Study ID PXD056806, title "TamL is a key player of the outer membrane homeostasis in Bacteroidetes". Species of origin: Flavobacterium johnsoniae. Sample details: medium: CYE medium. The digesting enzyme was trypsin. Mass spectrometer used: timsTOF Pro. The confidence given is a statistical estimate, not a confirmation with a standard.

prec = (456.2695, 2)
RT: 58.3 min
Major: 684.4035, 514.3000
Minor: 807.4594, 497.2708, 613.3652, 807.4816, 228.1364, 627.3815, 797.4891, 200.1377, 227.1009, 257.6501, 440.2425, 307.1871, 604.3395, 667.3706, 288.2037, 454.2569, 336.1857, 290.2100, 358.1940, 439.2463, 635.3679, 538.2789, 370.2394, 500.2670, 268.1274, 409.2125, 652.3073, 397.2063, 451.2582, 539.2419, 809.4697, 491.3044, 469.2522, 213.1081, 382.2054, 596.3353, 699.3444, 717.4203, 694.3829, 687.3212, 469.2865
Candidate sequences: {"NIGLPELR": "99%"}
PTMs: none | Elemental formula: C40H70N12O12 | Calculated mass: 910.5236 Da | Precursor error: +0.9 ppm | Matched intensity: 72% | Backbone bonds with an ion: 5 of 7 | Precursor neutral mass: 910.524 Da | Order taken from the database: P5-E6, L7-R8
Peak assignments: 288.20 -> y2; 514.30 -> y4; 257.65 -> y4 2+; 627.38 -> y5; 684.40 -> y6; 797.49 -> y7; 228.14 -> b2; 497.27 -> y4-NH3; 667.37 -> y6-NH3; 268.13 -> b3-NH3; 200.14 -> a2; 227.10 -> internal PE; 397.21 -> internal GLPE